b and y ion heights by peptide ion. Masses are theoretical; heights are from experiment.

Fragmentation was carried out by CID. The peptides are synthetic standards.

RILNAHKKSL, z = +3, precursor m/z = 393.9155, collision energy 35
132.102 75 y1
219.134 125 y2
249.163 25 b4(2+)
270.192 50 b2
306.695 250 y5(2+)
342.214 150 y6(2+)
347.229 75 y3
353.211 150 b6(2+)
383.277 100 b3
417.259 774 b7(2+)
475.324 350 y4
481.306 999 b8(2+)
497.319 275 b4
512.319 25 y9(2+)
524.822 524 b9(2+)
568.357 325 b5
612.383 150 y5
705.415 125 b6
833.510 125 b7

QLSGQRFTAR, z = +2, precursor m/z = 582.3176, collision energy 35
175.119 368 y1
242.150 131 b2
246.156 158 y2
325.690 53 y5(2+)
329.182 79 b3
347.204 237 y3
386.203 53 b4
389.720 53 y6(2+)
409.219 105 b7(2+)
418.230 158 y7(2+)
459.743 53 b8(2+)
461.746 315 y8(2+)
494.272 762 y4
495.262 263 b9(2+)
514.262 105 b5
518.288 263 y9(2+)
650.373 53 y5
670.363 158 b6
778.432 26 y6
817.432 105 b7
835.453 79 y7
918.479 158 b8
922.485 105 y8
989.516 999 b9
1035.569 53 y9

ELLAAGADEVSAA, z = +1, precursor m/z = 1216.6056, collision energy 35
498.292 20 b5
555.314 20 b6
626.351 80 b7
719.321 60 y8
741.378 90 b8
790.358 120 y9
861.395 100 y10
870.420 310 b9
969.489 999 b10
974.479 70 y11
1056.521 490 b11
1127.558 989 b12

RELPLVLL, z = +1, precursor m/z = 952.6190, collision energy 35
286.151 40 b2
399.235 150 b3
457.338 20 y4
496.288 20 b4
554.391 100 y5
609.372 150 b5
667.475 70 y6
708.440 370 b6
796.518 20 y7
821.524 999 b7